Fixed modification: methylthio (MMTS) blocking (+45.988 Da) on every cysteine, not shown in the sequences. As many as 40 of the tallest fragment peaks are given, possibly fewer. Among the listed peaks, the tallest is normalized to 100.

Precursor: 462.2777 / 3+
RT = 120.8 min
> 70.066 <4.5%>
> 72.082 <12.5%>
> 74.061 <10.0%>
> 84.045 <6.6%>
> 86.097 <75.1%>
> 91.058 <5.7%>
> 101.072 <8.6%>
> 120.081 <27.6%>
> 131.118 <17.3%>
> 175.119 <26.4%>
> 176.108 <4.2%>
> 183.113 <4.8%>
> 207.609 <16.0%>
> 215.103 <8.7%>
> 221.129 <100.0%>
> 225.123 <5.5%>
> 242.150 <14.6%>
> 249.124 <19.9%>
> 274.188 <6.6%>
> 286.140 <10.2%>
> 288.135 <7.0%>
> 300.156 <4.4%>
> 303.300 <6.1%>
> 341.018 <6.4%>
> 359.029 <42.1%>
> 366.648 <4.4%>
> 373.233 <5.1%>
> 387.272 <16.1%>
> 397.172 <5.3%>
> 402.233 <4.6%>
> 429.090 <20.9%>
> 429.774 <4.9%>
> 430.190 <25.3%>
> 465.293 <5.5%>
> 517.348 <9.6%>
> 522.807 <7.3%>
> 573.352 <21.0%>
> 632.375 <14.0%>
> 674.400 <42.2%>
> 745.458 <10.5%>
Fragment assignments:
mz,ion
72.082,immonium V
74.061,immonium T
84.045,immonium Q-NH3
86.097,immonium L/I
101.072,immonium Q
175.119,y1
225.123,b2-NH3
242.150,b2
286.140,internal VDA
300.156,internal DAL
373.233,y6 2+
429.774,y7 2+
465.293,y8 2+
517.348,y4
522.807,y9 2+
632.375,y5
745.458,y6
Peptide call: LQVDALIDTIKR
Confidence: very strong
Mods: none; Formula: C61H109N17O19; Share of listed intensity explained: 36%; Cleavages seen: 8 of 11; Protein: Unconventional myosin-XVIIIa (Myo18a, Q9JMH9); Location: 1023-1034

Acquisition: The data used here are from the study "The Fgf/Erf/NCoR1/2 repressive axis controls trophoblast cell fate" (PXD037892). Source organism: Mus musculus. Sample conditions: strain: TSGFP trophoblast stem cell line; material: trophoblast stem cells; genotype: Tbl1x-3xFlag overexpression; treatment: PD0325901; dose: 3 µM; extract: anti-FLAG co-immunoprecipitation of nuclear extract, on-bead digest; method: Q Exactive HF. Enzyme: trypsin. Tandem mass spectra were obtained by HCD.